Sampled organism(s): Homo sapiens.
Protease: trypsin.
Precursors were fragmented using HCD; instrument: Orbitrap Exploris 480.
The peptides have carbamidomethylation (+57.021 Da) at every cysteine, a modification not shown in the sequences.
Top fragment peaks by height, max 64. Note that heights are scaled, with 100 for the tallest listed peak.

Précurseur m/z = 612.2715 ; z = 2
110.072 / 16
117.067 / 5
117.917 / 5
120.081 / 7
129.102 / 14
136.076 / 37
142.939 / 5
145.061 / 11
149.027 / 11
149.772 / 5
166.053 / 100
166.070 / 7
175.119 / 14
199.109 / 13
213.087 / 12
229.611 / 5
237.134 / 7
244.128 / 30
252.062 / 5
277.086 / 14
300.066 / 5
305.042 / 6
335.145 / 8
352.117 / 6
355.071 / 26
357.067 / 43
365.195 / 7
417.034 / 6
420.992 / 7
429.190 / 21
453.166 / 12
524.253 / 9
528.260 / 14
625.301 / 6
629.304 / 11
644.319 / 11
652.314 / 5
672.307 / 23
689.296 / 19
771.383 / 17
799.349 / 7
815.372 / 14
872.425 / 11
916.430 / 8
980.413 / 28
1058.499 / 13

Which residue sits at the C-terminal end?
M (methionine).

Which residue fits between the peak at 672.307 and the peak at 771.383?
With a residue mass of 99.068, valine (V) matches the gap of 99.076.

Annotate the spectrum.
166.053 (y1 +M[Oxidation]) | 352.117 (y3 +GE) | 453.166 (y4 +T) | 689.296 (y6 +HV) | 980.413 (y8 +YQ) | 145.061 (b2 +SG) | 244.128 (b3 +V) | 672.307 (b6 +YQH) | 771.383 (b7 +V) | 872.425 (b8 +T) | 1058.499 (b10 +GE) | 277.086 (y2-H2O) | 799.349 (y7-H2O) | 117.067 (a2) | 644.319 (a6) | 237.134 (int(HV)) | 365.195 (int(QHV)) | 429.190 (int(YQH)) | 528.260 (int(VYQH)) | 110.072 (imm H) | 136.076 (imm Y)

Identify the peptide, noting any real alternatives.
SGVYQHVTGEM[Oxidation]
Match confidence: confident

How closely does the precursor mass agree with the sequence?
Taking 612.2717 as the calculated m/z, the error equals -0.3 ppm.

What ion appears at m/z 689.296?
Identity of m/z 689.296: y6 - the last 6 residues (HVTGEM), charge 1+.